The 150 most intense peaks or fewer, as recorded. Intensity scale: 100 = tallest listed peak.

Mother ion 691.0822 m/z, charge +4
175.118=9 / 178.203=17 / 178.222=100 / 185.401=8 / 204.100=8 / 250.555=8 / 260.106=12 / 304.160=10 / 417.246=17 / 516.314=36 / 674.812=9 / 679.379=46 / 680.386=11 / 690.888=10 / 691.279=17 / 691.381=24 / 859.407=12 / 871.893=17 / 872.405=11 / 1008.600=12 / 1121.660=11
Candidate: IVK[GG]ADEHVIDQGDDGDNFYVIER
Assignment confidence: tentative, 60%
Observed mass: 2760.300 Da
Peak assignments: y_1 175.118, y_2 304.160, y_3 417.246, y_4 516.314, y_5 679.379, y_5 M+1 680.386

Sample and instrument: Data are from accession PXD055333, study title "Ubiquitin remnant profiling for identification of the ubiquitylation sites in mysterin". Organism: Homo sapiens. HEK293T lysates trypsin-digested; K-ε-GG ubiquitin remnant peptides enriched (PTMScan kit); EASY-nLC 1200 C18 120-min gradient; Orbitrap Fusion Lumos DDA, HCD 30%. Experimental condition: strain: HEK293T; material: cells; genotype: mysterin wild type overexpression; extract: K-ε-GG ubiquitin remnant peptide enrichment. Protein digestion was performed with trypsin. These are HCD spectra acquired on Orbitrap Fusion Lumos.